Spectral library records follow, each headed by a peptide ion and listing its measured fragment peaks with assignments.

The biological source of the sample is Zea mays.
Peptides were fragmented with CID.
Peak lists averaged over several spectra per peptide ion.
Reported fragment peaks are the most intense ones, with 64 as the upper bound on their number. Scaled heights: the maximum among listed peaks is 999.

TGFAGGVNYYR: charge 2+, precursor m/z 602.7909
ion 306.142: 76 b3
ion 338.178: 39 y2
ion 367.147: 23
ion 429.206: 13
ion 491.218: 25 b6
ion 501.241: 39 y3
ion 593.780: 118 precursor-H2O^2+
ion 615.276: 243 y4
ion 714.349: 59 y5
ion 771.369: 252 y6
ion 773.354: 28
ion 775.397: 48
ion 811.355: 24 y7-NH3
ion 828.390: 999 y7
ion 882.407: 18 y8-NH3
ion 899.425: 800 y8
ion 909.416: 24
ion 1046.494: 90 y9
ion 1047.484: 36 y9 iso1
ion 1103.507: 54 y10
Assignment confidence: 0.99

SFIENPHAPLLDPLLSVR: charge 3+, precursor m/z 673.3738
ion 207.112: 102 a2
ion 235.106: 185 b2
ion 278.149: 145
ion 361.215: 133 y3
ion 395.669: 99
ion 424.183: 103
ion 424.231: 105
ion 477.232: 143 b4
ion 479.231: 93
ion 483.242: 94
ion 485.711: 98
ion 488.288: 96
ion 510.259: 142
ion 567.165: 163
ion 587.369: 165 y5
ion 597.729: 120
ion 600.935: 121
ion 608.738: 132
ion 610.643: 146
ion 629.373: 98 internal-PHAPLL
ion 659.328: 122 b12-NH3^2+
ion 660.340: 158
ion 662.305: 120
ion 663.319: 164
ion 666.964: 135
ion 667.637: 102
ion 667.686: 139 precursor-NH3^3+
ion 667.942: 108
ion 668.334: 97
ion 675.659: 97
ion 684.436: 607 y6
ion 701.281: 103
ion 709.834: 101
ion 714.407: 142 y13^2+
ion 720.403: 114
ion 726.301: 96
ion 735.659: 117
ion 743.440: 109
ion 750.378: 114
ion 751.793: 135
ion 757.388: 96
ion 763.366: 116
ion 765.355: 174
ion 765.459: 107
ion 769.275: 95
ion 771.434: 182 y14^2+
ion 799.459: 407 y7
ion 806.394: 149
ion 807.873: 109
ion 819.320: 115
ion 835.959: 211 y15^2+
ion 869.856: 116
ion 875.431: 94
ion 877.416: 109
ion 881.921: 113
ion 887.952: 101
ion 892.496: 999 y16^2+
ion 896.419: 96 b8
ion 908.420: 106
ion 912.525: 167 y8
ion 933.878: 128
ion 945.487: 146
ion 1122.683: 241 y10
ion 1193.705: 207 y11
Assignment confidence: 0.99

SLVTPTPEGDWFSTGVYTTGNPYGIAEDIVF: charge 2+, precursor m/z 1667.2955
ion 229.114: 125
ion 233.125: 145
ion 300.150: 225 internal-TPT
ion 300.189: 338 b3
ion 315.164: 126
ion 316.110: 639 internal-AED
ion 318.141: 402 internal-PYG
ion 358.156: 133 internal-EDI
ion 361.179: 146
ion 401.201: 450
ion 401.234: 501 b4
ion 403.235: 281
ion 415.180: 172
ion 425.202: 146 internal-PTPE
ion 431.223: 234 internal-PYGI
ion 457.225: 283 internal-EDIV
ion 462.225: 154
ion 486.216: 142
ion 493.265: 120 y4
ion 502.260: 214 internal-PYGIA
ion 514.277: 121
ion 526.249: 122
ion 528.258: 750
ion 542.273: 132
ion 563.276: 170
ion 571.296: 219
ion 599.301: 513
ion 599.332: 429 b6
ion 622.300: 425 y5
ion 631.306: 271 internal-PYGIAE
ion 693.339: 999 y6
ion 699.374: 149
ion 746.327: 653
ion 774.370: 121
ion 783.328: 130
ion 825.429: 299 b8
ion 859.412: 378
ion 863.444: 310 y8
ion 917.397: 177
ion 958.479: 317
ion 967.442: 152
ion 986.366: 155
ion 992.449: 128
ion 997.462: 200 b10
ion 1085.433: 149
ion 1086.430: 179
ion 1123.553: 736 y10
ion 1125.567: 130
ion 1183.559: 213 b11
ion 1184.498: 360
ion 1283.540: 274
ion 1283.569: 244
ion 1284.576: 414
ion 1294.622: 206 y12
ion 1295.612: 237 y12 iso1
ion 1321.611: 123
ion 1330.620: 497 b12
ion 1418.652: 138
ion 1518.691: 222 b14
ion 1535.209: 120
ion 1584.745: 174
ion 1659.781: 155 y15
ion 1660.777: 179 y15 iso1
ion 1674.793: 162 b16
Assignment confidence: 0.99

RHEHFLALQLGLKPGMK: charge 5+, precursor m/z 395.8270
ion 280.633: 210 b4^2+
ion 335.170: 98 y3
ion 340.168: 181
ion 354.164: 217 b5^2+
ion 410.708: 129 b6^2+
ion 423.203: 300 b3
ion 432.220: 703 y4
ion 446.224: 181 b7^2+
ion 532.263: 210 a4
ion 560.260: 999 b4
ion 560.311: 199 y5
ion 679.332: 132 a5
ion 707.325: 347 b5
ion 730.416: 204 y7
ion 820.404: 82 b6
ion 863.451: 97 a7
ion 891.443: 105 b7
Assignment confidence: 0.99

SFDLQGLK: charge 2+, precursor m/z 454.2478
ion 203.108: 64
ion 207.108: 76 a2
ion 227.174: 66
ion 237.108: 51
ion 257.113: 44
ion 259.174: 38
ion 260.188: 42 y2
ion 273.152: 49
ion 315.090: 42
ion 317.213: 74 y3
ion 327.156: 57
ion 332.157: 56
ion 345.155: 39
ion 350.126: 52 b3
ion 375.218: 60
ion 389.224: 46
ion 401.280: 57
ion 412.220: 59
ion 414.185: 183 internal-DLQG
ion 424.856: 56
ion 429.241: 39
ion 433.205: 71
ion 445.264: 59 y4
ion 452.267: 72
ion 464.213: 40
ion 466.725: 42
ion 468.284: 55
ion 475.261: 41
ion 490.246: 187
ion 499.282: 60
ion 508.233: 49
ion 520.230: 83
ion 521.240: 77
ion 523.232: 50
ion 524.314: 54
ion 541.327: 41 y5-NH3
ion 555.210: 63
ion 558.349: 160 y5
ion 564.346: 56
ion 615.291: 43
ion 621.305: 50
ion 633.309: 65
ion 636.326: 75
ion 637.328: 150
ion 638.321: 41
ion 655.373: 82 y6-H2O
ion 656.340: 57
ion 656.351: 87
ion 656.367: 50 y6-NH3
ion 665.323: 47
ion 673.377: 999 y6
ion 680.366: 41
ion 687.290: 62
ion 694.329: 653
ion 708.349: 105
ion 709.339: 81
ion 759.348: 43
ion 778.456: 97
ion 785.369: 40
ion 807.412: 296
ion 810.410: 71
ion 820.455: 117 y7
ion 837.446: 53
ion 910.518: 39
Assignment confidence: 0.99